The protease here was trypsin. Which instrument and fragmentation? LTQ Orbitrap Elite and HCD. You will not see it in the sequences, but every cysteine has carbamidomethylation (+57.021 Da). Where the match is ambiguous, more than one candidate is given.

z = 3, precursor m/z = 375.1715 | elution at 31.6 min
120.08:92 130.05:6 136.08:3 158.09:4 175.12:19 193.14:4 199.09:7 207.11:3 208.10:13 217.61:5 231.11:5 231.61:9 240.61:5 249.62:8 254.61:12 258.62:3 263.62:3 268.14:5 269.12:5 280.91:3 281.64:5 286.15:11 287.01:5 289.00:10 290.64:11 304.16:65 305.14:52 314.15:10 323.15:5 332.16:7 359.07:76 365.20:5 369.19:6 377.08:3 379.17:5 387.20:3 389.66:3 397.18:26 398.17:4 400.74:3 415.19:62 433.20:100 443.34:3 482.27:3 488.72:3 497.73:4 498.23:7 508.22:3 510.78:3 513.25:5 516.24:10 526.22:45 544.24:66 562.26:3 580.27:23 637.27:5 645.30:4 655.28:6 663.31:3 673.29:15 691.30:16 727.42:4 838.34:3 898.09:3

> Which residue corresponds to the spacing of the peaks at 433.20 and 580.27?
The gap comes to 147.07. The residue that fits is phenylalanine (F), residue mass 147.07.

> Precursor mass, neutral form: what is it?
1122.493 Da, i.e. (m/z − 1.00728) × 3.

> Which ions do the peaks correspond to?
y3: 433.20
F immonium: 120.08
b4: 544.24
y2: 304.16
b3: 415.19
b4-H2O: 526.22
b3-H2O: 397.18
y4: 580.27
y1: 175.12
b5: 691.30
b5-H2O: 673.29
b3²⁺: 208.10
b2: 286.15
y4²⁺: 290.64
a4: 516.24
b3-H2O²⁺: 199.09
y7³⁺: 332.16
y4-H2O²⁺: 281.64
b2-H2O: 268.14
b2-NH3: 269.12
b3-NH3: 398.17
y7²⁺: 497.73
y1-NH3: 158.09
y4-H2O: 562.26
a3: 387.20
b4-H2O²⁺: 263.62
a5: 663.31

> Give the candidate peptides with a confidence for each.
1) EREEFEER - high